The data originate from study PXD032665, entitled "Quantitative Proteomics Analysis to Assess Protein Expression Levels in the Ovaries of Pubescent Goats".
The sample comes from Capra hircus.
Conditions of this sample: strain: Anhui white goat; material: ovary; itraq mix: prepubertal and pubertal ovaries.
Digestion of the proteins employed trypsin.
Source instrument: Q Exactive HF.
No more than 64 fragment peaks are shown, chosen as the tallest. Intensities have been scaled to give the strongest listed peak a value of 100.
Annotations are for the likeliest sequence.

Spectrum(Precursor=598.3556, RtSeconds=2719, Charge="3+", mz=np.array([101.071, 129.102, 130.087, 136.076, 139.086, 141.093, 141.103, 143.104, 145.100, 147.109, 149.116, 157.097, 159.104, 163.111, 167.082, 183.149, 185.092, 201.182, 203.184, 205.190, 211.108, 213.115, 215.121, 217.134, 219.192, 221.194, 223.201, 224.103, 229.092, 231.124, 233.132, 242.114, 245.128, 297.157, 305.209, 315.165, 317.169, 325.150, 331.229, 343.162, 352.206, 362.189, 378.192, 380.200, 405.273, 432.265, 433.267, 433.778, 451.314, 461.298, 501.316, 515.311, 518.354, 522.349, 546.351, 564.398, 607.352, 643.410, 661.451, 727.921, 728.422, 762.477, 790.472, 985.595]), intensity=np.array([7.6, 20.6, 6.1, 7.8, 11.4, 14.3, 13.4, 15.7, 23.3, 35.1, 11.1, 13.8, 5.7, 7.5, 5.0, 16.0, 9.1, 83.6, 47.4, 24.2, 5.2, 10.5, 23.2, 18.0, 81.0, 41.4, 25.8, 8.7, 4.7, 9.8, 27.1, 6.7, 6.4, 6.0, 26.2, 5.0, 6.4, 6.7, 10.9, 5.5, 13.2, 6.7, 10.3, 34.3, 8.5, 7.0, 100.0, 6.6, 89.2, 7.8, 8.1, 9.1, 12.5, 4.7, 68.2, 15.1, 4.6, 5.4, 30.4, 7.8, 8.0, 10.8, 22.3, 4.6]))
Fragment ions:
imm(Q)	101.07
internal-PSG-H2O	224.10
internal-PSG	242.11
intact tag	305.21
y3++	331.23
a1	405.27
b1	433.27
y1	451.31
a2	518.35
b2	546.35
y2	564.40
b3	643.41
y3	661.45
a4	762.48
b4	790.47
y7-H2O	985.60
Candidate sequences:
1. [+304.2054]-QIPFPSGTPLK[+304.2054] (probable, 90%)
Modifications: an iTRAQ 8-plex tag on the N-terminus and an iTRAQ 8-plex tag on K11
Calculated mass: 1792.0708 Da
Precursor mass error: -14.4 ppm
Share of listed intensity explained: 35%
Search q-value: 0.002
Precursor neutral mass: 1792.045 Da
Order not fixed by the main ion series: P5-T8